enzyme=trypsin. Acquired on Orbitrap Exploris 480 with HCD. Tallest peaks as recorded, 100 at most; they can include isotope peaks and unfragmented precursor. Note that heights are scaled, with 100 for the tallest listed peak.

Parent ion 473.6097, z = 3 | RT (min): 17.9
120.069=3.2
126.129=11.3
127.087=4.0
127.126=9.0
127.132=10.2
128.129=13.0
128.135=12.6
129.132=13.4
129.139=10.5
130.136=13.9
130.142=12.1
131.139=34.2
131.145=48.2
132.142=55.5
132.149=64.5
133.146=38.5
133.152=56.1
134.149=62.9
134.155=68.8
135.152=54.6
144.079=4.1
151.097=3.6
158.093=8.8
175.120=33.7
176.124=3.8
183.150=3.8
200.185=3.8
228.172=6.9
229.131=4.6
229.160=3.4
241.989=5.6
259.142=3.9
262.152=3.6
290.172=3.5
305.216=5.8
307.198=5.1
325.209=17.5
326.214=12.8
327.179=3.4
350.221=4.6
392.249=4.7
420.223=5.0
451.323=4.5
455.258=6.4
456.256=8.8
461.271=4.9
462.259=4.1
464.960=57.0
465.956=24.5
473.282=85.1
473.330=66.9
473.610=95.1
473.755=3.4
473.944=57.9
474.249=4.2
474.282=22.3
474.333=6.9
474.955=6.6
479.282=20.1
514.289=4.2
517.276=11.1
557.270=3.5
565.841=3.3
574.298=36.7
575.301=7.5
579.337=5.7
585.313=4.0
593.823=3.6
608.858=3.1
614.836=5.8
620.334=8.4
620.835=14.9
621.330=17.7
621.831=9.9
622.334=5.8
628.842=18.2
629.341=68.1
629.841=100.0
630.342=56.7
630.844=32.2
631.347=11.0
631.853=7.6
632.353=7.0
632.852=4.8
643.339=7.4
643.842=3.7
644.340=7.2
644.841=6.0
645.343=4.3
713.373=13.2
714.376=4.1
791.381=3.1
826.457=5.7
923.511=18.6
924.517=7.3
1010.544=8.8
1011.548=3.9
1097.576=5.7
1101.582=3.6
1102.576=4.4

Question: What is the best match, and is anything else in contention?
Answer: {"(+304.21)-SSPLRGPGTSR": "confident"}

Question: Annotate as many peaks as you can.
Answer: 126.129 reporter; 127.126 reporter; 127.132 reporter; 128.129 reporter; 128.135 reporter; 129.132 reporter; 129.139 reporter; 130.136 reporter; 130.142 reporter; 131.139 reporter; 131.145 reporter; 132.142 reporter; 132.149 reporter; 133.146 reporter; 133.152 reporter; 134.149 reporter; 134.155 reporter; 135.152 reporter; 158.093 y1-NH3; 175.120 y1; 176.124 y1 M+1; 259.142 y5²⁺; 262.152 y2; 305.216 cleaved tag; 392.249 b1; 420.223 y4; 461.271 b2-H2O; 462.259 y9-NH3²⁺; 473.610 p³⁺; 473.944 p³⁺ M+1; 474.282 p³⁺ M+2; 479.282 b2; 514.289 y10²⁺; 517.276 y5; 557.270 y6-NH3; 574.298 y6; 575.301 y6 M+1; 579.337 b9²⁺; 713.373 y7-NH3; 714.376 y7-NH3 M+1; 826.457 y8-NH3; 923.511 y9-NH3; 924.517 y9-NH3 M+1; 1010.544 y10-NH3; 1011.548 y10-NH3 M+1